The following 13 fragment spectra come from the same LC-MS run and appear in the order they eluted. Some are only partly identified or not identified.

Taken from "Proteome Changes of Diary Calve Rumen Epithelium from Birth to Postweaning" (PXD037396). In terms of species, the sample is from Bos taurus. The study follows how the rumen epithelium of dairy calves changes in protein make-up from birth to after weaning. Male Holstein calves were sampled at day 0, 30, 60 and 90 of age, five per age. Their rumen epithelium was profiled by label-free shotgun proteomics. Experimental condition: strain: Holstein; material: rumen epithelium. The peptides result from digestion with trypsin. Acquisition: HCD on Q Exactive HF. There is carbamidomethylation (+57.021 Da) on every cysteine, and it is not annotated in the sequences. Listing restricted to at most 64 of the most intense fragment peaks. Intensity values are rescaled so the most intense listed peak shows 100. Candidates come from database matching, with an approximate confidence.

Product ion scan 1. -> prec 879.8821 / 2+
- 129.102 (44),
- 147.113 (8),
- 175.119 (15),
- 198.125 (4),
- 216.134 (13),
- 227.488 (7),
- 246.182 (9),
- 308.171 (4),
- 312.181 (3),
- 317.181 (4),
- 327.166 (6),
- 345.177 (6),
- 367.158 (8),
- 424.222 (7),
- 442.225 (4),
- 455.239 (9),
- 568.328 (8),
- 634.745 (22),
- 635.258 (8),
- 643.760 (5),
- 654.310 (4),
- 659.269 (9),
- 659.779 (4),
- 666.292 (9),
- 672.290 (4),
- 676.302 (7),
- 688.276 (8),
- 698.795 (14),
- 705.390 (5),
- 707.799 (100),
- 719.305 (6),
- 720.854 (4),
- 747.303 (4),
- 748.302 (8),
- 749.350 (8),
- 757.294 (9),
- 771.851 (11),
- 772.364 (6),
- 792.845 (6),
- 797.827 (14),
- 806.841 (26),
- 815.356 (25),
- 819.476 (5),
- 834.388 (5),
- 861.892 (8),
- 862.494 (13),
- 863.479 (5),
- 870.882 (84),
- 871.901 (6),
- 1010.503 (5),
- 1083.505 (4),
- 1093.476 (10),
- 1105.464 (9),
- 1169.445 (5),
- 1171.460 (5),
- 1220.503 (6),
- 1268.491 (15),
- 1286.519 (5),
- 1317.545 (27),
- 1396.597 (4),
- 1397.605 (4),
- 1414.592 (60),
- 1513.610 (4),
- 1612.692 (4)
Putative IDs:
* ESKPPDSSKDECMVK with a sodium ion in place of a proton (+21.982 Da); the site is not settled - fairly confident, 90%
Interpreted peaks: 129.10 y1-H2O, 147.11 y1, 198.13 internal SK-H2O, 216.13 internal SK, 246.18 y2, 317.18 a3, 327.17 b3-H2O, 345.18 b3, 424.22 b4-H2O, 442.23 b4, 654.31 b6, 659.27 y11^2, 666.29 y5, 698.80 y12-H2O^2, 707.80 y12^2, 748.30 b13-H2O^2, 757.29 b13^2, 771.85 y13^2, 797.83 b14-H2O^2, 806.84 b14^2, 815.36 y14^2, 870.88 precursor-H2O^2, 1093.48 b10, 1105.46 y9, 1220.50 y10, 1317.55 y11, 1396.60 y12-H2O, 1397.61 y12-H2O isotope, 1414.59 y12, 1513.61 b13, 1612.69 y14-NH3

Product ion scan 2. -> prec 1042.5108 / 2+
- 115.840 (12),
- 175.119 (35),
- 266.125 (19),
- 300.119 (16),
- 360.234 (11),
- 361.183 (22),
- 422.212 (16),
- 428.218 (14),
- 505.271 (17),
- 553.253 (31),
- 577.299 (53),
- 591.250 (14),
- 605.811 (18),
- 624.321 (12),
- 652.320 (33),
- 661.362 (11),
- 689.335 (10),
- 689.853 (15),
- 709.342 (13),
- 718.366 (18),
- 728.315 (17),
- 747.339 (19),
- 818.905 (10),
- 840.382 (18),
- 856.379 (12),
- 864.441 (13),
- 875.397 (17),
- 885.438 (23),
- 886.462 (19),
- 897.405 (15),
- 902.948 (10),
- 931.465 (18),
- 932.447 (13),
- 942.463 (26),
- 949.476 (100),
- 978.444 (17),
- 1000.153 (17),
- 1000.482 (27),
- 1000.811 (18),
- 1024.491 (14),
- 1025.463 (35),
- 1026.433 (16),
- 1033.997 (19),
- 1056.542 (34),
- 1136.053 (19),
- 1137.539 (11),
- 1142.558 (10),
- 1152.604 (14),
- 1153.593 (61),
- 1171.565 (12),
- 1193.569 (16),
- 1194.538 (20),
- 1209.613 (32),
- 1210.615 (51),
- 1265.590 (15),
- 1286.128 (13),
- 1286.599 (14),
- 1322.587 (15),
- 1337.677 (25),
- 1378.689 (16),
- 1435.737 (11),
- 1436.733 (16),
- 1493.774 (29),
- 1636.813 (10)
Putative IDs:
* GEP[Oxidation]GPHGVQGPIGPP[Oxidation]GEEGKR - leaning, 70%
Interpreted peaks: 175.12 y1, 300.12 b3, 360.23 y3, 422.21 internal HGVQ, 591.25 b6, 747.34 b8, 864.44 y17^2, 875.40 b9, 885.44 y8, 942.46 y9, 949.48 y19^2, 1034.00 precursor-NH3^2, 1142.56 b12, 1152.60 y11, 1209.61 y12, 1337.68 y13, 1436.73 y14, 1493.77 y15

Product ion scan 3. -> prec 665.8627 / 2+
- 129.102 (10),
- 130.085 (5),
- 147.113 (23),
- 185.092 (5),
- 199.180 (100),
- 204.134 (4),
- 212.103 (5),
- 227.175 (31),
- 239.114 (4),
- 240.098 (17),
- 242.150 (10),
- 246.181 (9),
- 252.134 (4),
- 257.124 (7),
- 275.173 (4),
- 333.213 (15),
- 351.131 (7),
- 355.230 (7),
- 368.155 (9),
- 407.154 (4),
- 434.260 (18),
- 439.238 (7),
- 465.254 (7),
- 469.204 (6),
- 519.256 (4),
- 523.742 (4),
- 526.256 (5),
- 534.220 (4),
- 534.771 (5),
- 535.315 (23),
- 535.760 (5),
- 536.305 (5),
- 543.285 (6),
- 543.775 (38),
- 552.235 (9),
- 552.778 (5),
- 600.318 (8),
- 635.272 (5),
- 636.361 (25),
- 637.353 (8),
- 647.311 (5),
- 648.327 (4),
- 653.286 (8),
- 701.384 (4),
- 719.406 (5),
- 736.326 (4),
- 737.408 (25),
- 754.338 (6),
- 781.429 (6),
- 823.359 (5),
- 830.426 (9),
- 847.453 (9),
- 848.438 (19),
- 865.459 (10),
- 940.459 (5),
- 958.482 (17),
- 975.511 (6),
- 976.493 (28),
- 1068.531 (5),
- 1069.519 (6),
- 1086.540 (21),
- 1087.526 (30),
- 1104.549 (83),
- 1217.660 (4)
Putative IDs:
* LLQQ[Ammonia-loss]QTTTTSVK - tentative, 55%
* LLQQQ[Ammonia-loss]TTTTSVK - doubtful, 15%
Interpreted peaks (best match): 129.10 y1-H2O, 130.09 y1-NH3, 147.11 y1, 199.18 a2, 212.10 internal QQ[Ammonia-loss]-CO, 227.18 b2, 240.10 internal QQ[Ammonia-loss], 242.15 internal LQ, 246.18 y2, 333.21 y3, 355.23 b3, 368.16 internal QQ[Ammonia-loss]Q, 434.26 y4, 469.20 internal QQ[Ammonia-loss]QT, 535.32 y5, 543.78 y10-H2O^2, 552.78 y10^2, 600.32 y11-H2O^2, 636.36 y6, 719.41 y7-H2O, 737.41 y7, 847.45 y8-H2O, 848.44 y8-NH3, 865.46 y8, 958.48 y9-H2O, 976.49 y9, 1068.53 b10-NH3, 1086.54 y10-H2O, 1087.53 y10-NH3, 1104.55 y10, 1217.66 y11

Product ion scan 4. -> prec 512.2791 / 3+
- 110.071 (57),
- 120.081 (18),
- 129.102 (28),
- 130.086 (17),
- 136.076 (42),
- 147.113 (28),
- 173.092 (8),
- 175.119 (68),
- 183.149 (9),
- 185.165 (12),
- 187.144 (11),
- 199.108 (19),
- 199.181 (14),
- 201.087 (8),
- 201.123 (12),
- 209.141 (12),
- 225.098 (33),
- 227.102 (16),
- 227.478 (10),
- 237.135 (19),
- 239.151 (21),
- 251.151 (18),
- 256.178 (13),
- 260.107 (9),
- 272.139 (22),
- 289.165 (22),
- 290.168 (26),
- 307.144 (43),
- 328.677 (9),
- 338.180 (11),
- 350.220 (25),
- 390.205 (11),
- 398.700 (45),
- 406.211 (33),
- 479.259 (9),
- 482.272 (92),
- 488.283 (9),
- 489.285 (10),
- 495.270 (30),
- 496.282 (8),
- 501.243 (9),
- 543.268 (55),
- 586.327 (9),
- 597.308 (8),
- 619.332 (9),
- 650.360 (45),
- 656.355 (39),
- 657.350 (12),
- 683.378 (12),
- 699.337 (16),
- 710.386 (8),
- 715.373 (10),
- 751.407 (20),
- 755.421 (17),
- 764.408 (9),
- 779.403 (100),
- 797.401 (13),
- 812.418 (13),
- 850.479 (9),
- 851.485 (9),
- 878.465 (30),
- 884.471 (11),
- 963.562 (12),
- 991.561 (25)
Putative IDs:
* VRPEPAEVLHVCK isolated at M+1 - confident, 99%
Interpreted peaks: 110.07 immonium H, 120.08 b2-NH3^2, 129.10 y1-H2O, 130.09 y1-NH3, 147.11 y1, 173.09 internal AE-CO, 199.11 internal PE-CO, 201.09 internal AE, 209.14 internal HV-CO, 227.10 internal PE, 237.14 internal HV, 239.15 b2-NH3, 251.15 internal LH, 256.18 b2, 260.11 internal VC, 272.14 y4^2, 290.17 b5^2, 307.14 y2, 328.68 y5^2, 350.22 internal VLH, 390.21 b7^2, 406.21 y3, 479.26 internal EVLH, 482.27 b4, 496.28 b9^2, 543.27 y4, 650.36 b6, 656.36 y5, 751.41 a7, 755.42 y6, 779.40 b7, 850.48 a8, 851.49 a8 isotope, 878.47 b8, 884.47 y7, 963.56 a9, 991.56 b9

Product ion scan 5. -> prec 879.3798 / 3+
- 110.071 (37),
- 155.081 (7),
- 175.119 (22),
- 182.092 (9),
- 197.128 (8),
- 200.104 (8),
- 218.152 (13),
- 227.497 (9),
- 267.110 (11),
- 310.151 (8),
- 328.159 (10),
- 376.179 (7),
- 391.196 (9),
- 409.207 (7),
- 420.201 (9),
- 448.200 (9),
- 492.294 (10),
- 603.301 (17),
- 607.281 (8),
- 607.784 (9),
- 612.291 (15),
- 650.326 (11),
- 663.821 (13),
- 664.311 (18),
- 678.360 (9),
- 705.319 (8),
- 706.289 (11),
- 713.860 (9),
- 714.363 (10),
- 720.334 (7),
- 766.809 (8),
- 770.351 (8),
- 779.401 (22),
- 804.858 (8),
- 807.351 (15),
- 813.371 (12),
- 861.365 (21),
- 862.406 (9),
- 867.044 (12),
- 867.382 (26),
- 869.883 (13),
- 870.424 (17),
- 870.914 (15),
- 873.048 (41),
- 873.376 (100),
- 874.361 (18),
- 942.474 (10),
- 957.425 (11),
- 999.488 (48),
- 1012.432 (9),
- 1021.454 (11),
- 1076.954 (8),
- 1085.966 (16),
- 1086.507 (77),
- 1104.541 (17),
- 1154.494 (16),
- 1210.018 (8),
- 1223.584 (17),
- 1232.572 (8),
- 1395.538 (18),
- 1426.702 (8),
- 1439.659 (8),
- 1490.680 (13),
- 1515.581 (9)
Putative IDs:
* QAQHEESAEGETDHSGYTGELGFR isolated at M+1 - confident, 99%
Interpreted peaks: 110.07 immonium H, 175.12 y1, 182.09 b2-H2O, 200.10 b2, 267.11 internal HE, 310.15 b3-H2O, 328.16 b3, 448.20 b4-NH3, 492.29 y4, 612.29 y11^2, 678.36 y6, 706.29 b6-NH3, 720.33 y13^2, 766.81 b14-NH3^2, 779.40 y7, 804.86 y15-NH3^2, 813.37 y15^2, 873.05 precursor-H2O^3, 873.38 precursor-NH3^3, 942.47 y8, 999.49 y9, 1012.43 y19-H2O^2, 1021.45 y19^2, 1076.95 y20-H2O^2, 1085.97 y20^2, 1086.51 y10, 1154.49 y21^2, 1210.02 y22-NH3^2, 1223.58 y11, 1395.54 b13-NH3, 1439.66 y13

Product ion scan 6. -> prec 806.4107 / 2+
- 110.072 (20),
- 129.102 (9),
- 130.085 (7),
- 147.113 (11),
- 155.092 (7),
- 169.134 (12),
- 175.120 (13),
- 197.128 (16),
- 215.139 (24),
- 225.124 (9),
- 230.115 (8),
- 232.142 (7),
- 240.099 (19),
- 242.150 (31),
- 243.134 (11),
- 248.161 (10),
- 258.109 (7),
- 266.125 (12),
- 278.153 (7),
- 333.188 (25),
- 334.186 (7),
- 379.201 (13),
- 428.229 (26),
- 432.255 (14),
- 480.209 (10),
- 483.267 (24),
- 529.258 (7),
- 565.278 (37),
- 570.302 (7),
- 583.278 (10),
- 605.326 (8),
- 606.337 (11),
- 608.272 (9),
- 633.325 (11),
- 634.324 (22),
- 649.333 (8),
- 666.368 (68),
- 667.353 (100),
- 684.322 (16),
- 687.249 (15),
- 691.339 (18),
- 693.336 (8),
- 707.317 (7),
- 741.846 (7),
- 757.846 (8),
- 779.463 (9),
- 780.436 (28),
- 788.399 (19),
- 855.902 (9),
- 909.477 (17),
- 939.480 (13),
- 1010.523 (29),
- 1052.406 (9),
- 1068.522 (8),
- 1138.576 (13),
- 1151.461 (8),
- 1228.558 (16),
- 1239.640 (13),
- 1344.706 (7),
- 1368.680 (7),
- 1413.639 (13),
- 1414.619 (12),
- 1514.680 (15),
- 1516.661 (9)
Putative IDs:
* EIETQTELPSPGPGR isolated at M+1 - confident, 99%
Interpreted peaks: 175.12 y1, 215.14 a2, 225.12 b2-H2O, 232.14 y2, 243.13 b2, 334.19 y7^2, 483.27 y5, 570.30 y6, 583.28 b5-H2O, 649.33 y7-H2O, 667.35 y7, 684.32 b6-H2O, 780.44 y8, 909.48 y9, 1010.52 y10, 1138.58 y11, 1239.64 y12, 1368.68 y13

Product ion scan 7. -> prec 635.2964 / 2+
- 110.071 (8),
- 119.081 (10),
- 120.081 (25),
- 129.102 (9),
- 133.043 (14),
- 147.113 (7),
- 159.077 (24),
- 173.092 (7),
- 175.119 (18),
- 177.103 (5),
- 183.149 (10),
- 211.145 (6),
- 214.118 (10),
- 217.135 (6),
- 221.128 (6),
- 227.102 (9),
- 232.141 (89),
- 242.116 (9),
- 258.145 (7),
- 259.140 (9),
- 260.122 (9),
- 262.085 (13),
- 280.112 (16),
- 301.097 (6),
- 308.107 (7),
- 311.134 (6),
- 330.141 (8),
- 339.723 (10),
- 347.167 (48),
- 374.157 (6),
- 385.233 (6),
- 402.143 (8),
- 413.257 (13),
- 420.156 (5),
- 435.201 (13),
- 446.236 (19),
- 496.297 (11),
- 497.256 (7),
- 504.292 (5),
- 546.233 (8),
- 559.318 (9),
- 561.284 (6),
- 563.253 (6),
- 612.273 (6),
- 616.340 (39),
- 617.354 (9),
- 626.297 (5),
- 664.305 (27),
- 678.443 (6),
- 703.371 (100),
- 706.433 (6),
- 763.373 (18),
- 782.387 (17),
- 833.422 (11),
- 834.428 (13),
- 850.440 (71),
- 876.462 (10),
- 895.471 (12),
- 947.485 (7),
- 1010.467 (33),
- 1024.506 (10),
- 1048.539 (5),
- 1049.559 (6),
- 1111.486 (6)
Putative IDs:
* TGTCFSGLVN[Deamidated]GR - confident, 99%
Interpreted peaks: 120.08 immonium F, 133.04 immonium C(cam), 159.08 b2, 175.12 y1, 232.14 y2, 242.12 b3-H2O, 258.15 internal SGL, 260.12 b3, 262.09 internal TC, 280.11 internal CF-CO, 308.11 internal CF, 330.14 y3-NH3, 347.17 y3, 402.14 b4-H2O, 420.16 b4, 446.24 y4, 559.32 y5, 616.34 y6, 626.30 precursor-H2O^2, 703.37 y7, 833.42 y8-NH3, 850.44 y8, 1010.47 y9

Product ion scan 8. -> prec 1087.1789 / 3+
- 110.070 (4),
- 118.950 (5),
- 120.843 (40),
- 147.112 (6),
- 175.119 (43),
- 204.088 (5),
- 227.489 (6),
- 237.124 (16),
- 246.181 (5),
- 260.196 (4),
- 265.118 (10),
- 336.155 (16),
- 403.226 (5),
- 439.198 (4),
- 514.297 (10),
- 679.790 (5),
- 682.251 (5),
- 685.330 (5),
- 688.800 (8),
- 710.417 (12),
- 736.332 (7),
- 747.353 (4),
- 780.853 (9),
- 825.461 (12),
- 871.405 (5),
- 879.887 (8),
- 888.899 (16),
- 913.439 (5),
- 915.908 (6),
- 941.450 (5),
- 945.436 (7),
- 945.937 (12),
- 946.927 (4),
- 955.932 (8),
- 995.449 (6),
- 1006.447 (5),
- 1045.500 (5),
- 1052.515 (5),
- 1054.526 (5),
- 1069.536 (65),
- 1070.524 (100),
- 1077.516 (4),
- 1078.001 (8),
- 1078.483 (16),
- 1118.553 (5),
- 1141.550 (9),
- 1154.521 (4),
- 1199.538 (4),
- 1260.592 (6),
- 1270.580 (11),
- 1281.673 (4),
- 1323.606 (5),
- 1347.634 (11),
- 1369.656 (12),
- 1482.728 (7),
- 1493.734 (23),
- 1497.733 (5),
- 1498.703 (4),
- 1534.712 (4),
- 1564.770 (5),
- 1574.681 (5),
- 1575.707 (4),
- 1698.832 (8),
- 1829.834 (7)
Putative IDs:
* TYAMVSSHSTSHSLASELVESNDGHEEIIK isolated at M+1 - fairly confident, 90%
Interpreted peaks: 110.07 immonium H, 147.11 y1, 237.12 a2, 260.20 y2, 265.12 b2, 336.16 b3, 439.20 b8^2, 679.79 b13-H2O^2, 685.33 y12^2, 688.80 b13^2, 736.33 b14-H2O^2, 780.85 b15^2, 825.46 y7, 879.89 b17-H2O^2, 888.90 b17^2, 945.44 b18^2, 945.94 b18^2 isotope, 1045.50 y19-NH3^2, 1054.53 y9, 1141.55 y10, 1270.58 y11, 1369.66 y12, 1482.73 y13, 1497.73 y28^2, 1698.83 y15

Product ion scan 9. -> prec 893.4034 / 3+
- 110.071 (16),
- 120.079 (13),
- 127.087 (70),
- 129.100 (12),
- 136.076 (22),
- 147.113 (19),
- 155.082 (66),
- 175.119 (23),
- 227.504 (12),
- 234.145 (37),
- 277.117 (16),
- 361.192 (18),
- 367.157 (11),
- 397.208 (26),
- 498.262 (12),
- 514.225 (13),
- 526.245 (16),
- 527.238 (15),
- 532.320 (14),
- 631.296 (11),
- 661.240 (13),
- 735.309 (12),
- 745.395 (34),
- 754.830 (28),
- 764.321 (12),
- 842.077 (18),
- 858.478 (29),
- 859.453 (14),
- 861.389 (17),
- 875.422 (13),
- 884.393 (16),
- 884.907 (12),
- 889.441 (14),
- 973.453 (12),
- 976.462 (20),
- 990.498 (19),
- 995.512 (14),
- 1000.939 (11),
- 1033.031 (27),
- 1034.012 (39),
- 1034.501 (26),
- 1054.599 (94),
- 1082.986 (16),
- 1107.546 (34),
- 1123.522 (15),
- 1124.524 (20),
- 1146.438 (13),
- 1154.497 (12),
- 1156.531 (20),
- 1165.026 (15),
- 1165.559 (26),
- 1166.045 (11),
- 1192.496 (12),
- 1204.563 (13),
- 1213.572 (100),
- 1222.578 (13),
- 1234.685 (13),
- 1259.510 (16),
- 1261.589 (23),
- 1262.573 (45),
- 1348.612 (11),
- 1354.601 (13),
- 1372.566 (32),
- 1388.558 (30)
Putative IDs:
* GPPDFSSDEEREPT[Phospho]PVLGSGAAVAGR - leaning, 70%
* GPPDFSS[Phospho]DEEREPTPVLGSGAAVAGR - doubtful, 15%
Interpreted peaks (best match): 120.08 immonium F, 127.09 a2, 155.08 b2, 175.12 y1, 367.16 b4, 514.23 b5, 745.40 y9, 858.48 y10, 990.50 y20-H3PO4^2, 1034.01 y21-H3PO4^2, 1054.60 y12, 1082.99 y21^2, 1107.55 y22-H3PO4^2, 1156.53 y22^2, 1213.57 y24-H3PO4^2, 1234.69 y14-H3PO4, 1262.57 y24^2

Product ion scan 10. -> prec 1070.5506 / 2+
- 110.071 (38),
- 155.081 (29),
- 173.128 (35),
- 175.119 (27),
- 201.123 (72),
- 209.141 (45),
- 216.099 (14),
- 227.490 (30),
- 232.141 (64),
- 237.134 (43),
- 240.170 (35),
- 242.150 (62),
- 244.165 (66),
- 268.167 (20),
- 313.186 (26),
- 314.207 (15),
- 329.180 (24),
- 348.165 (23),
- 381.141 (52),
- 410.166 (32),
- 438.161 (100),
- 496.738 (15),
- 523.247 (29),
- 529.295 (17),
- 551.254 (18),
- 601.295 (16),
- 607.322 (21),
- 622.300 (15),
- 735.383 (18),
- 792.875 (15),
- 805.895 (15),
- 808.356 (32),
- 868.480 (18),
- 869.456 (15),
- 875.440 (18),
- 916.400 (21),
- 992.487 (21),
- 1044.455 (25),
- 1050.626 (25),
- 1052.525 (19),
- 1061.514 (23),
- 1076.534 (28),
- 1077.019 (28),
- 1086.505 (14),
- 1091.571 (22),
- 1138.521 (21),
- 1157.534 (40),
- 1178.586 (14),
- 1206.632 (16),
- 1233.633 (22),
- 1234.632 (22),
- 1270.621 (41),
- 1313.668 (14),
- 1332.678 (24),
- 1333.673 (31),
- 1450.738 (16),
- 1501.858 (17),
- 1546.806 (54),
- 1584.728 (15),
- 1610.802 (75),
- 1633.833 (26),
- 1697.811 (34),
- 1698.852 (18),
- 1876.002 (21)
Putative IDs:
* TVIQSPSGVILQEAADM[Oxidation]HAR isolated at M+1 - fairly confident, 90%
Interpreted peaks: 110.07 immonium H, 173.13 a2, 175.12 y1, 201.12 b2, 314.21 b3, 329.18 internal IQS, 529.30 b5, 805.90 y15^2, 869.46 b9, 916.40 y8, 1044.46 y9, 1061.51 precursor-NH3^2, 1157.53 y10, 1270.62 y11, 1610.80 y15, 1633.83 y16-CH4SO, 1697.81 y16

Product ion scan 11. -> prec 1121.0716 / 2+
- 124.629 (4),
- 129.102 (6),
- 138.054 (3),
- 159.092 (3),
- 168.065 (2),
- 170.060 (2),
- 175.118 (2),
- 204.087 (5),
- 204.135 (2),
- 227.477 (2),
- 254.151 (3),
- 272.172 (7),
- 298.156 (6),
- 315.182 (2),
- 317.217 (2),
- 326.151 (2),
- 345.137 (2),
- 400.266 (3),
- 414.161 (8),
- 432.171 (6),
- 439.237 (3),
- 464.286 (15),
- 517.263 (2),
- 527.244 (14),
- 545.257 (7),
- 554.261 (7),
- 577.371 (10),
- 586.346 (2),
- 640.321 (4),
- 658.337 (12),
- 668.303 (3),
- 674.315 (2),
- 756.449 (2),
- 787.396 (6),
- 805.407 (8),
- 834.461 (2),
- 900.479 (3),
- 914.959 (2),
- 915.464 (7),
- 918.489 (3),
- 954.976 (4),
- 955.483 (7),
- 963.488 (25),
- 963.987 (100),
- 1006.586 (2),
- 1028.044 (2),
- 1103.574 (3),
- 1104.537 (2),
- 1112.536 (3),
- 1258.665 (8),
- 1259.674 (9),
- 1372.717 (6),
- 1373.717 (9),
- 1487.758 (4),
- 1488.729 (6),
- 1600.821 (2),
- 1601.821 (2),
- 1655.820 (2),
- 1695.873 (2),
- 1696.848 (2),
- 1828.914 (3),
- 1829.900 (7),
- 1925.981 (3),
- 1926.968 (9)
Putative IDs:
* WKPPMIDNPN[Deamidated]YQGIWKPR - tentative, 40%
* WKPPMIDNPNYQ[Deamidated]GIWKPR - doubtful, 25%
* WKPPMIDN[Deamidated]PNYQGIWKPR - doubtful, 15%
Interpreted peaks (best match): 159.09 immonium W, 175.12 y1, 272.17 y2, 298.16 b2-NH3, 315.18 b2, 400.27 y3, 439.24 internal PPMI, 586.35 y4, 640.32 b5, 674.32 internal PN[Deamidated]YQGI, 756.45 y6, 915.46 y15^2, 954.98 y16-H2O^2, 955.48 y16-NH3^2, 963.99 y16^2, 1028.04 y17^2, 1112.54 precursor-NH3^2, 1259.67 y10, 1373.72 y11, 1488.73 y12, 1601.82 y13, 1655.82 b14, 1829.90 y15, 1926.97 y16

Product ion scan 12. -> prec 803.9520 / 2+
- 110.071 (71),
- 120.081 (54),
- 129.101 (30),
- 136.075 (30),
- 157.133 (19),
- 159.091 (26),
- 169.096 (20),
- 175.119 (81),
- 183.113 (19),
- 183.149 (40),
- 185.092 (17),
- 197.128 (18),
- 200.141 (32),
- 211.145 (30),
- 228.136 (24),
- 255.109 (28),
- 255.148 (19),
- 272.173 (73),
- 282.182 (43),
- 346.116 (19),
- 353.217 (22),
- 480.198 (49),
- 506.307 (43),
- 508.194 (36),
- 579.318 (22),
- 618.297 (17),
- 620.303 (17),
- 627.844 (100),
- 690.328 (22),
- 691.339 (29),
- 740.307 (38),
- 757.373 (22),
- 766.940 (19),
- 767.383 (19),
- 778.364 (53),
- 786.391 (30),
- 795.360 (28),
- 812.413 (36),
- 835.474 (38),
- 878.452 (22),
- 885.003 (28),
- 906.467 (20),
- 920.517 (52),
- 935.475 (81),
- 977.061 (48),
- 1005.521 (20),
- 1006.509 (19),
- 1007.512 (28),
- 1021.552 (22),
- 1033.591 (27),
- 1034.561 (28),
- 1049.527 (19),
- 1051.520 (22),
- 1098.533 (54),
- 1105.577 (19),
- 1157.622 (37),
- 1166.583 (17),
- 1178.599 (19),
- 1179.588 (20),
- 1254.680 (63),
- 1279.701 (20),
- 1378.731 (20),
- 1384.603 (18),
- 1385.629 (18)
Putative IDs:
* APLAPPGSPVVN[Deamidated]ALFR - leaning, 80%
Interpreted peaks: 120.08 immonium F, 169.10 b2, 175.12 y1, 282.18 b3, 353.22 b4, 506.31 y4, 579.32 y11^2, 627.84 y12^2, 1157.62 y11, 1254.68 y12

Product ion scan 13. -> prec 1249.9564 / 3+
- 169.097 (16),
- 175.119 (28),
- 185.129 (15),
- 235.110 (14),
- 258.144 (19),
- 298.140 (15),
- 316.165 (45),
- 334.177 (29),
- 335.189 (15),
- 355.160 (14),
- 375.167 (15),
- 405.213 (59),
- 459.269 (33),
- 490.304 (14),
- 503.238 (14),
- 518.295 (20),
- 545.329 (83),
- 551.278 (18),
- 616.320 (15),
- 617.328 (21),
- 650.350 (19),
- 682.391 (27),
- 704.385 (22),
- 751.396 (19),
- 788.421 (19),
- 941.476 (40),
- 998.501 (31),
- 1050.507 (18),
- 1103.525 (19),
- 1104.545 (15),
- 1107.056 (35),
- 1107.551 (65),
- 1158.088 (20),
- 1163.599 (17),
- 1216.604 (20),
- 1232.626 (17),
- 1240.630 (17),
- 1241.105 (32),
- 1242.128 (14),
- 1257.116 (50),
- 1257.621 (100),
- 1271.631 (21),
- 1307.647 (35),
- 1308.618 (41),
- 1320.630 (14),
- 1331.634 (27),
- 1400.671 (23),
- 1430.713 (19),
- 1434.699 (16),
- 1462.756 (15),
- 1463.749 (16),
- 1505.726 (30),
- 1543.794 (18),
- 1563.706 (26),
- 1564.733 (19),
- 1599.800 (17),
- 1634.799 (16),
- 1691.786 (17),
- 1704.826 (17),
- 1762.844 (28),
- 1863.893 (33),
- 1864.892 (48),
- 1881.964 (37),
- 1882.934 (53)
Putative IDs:
* FSVAIQTCLITPAEGPVVTAQYECLGCVHPISTK isolated at M+1 - fairly confident, 85%
Interpreted peaks: 235.11 b2, 258.14 internal SVA, 298.14 internal PAE, 316.17 b3-H2O, 334.18 b3, 335.19 y3, 355.16 internal PAEG, 375.17 internal TCL, 405.21 b4, 490.30 a5, 518.30 b5, 545.33 y5, 682.39 y6, 941.48 y8, 998.50 y9, 1257.12 y23^2, 1257.62 y23^2 isotope, 1271.63 y11, 1307.65 y24^2, 1400.67 y12, 1563.71 y13, 1691.79 y14, 1762.84 y15, 1863.89 y16, 1864.89 y16 isotope